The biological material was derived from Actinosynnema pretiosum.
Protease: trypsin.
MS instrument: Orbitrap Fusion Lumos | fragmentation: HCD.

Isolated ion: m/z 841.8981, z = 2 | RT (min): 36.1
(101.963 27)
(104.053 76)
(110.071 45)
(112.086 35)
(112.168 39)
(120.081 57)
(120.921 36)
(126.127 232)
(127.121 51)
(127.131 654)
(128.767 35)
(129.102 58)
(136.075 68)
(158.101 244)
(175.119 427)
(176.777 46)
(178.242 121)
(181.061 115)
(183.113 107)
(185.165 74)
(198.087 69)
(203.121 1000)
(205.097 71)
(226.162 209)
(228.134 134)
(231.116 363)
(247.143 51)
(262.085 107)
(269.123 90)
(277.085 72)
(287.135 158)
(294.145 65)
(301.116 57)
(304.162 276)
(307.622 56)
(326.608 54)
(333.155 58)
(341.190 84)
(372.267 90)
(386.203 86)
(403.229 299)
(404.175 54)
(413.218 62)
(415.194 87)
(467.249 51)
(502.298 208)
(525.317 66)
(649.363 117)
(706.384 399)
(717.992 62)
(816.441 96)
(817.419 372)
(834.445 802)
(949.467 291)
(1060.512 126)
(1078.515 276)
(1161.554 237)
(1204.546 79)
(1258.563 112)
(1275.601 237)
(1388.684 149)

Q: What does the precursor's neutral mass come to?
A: From (m/z − 1.00728) × 2 we get 1681.782 Da.

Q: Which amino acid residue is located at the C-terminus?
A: Arginine, written R.

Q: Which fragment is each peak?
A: {"175.119": "y1", "304.162": "y2", "403.229": "y3", "502.298": "y4", "649.363": "y5", "706.384": "y6", "834.445": "y7", "949.467": "y8", "1078.515": "y9", "231.116": "b2", "287.135": "y2-NH3", "386.203": "y3-NH3", "816.441": "y7-H2O", "817.419": "y7-NH3", "1060.512": "y9-H2O", "1161.554": "y10-CH4SO", "1275.601": "y11-CH4SO", "1388.684": "y12-CH4SO", "203.121": "a2", "205.097": "internal GF", "228.134": "internal LN", "247.143": "internal FV", "262.085": "internal NM[+15.9949]", "277.085": "internal M[+15.9949]E", "301.116": "internal DQG", "333.155": "internal QGF", "104.053": "Imm-M", "112.086": "Imm-R-NH3", "120.081": "Imm-F"}

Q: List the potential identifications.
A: MVLNM[+15.9949]EDQGFVVER (near certain, 99%)

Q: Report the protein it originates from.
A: Glutamine synthetase (glnA, A0AA45LCL5), residues 198 to 211.

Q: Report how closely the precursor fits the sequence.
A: Calculation gives m/z 841.8975, hence an error of +0.8 ppm.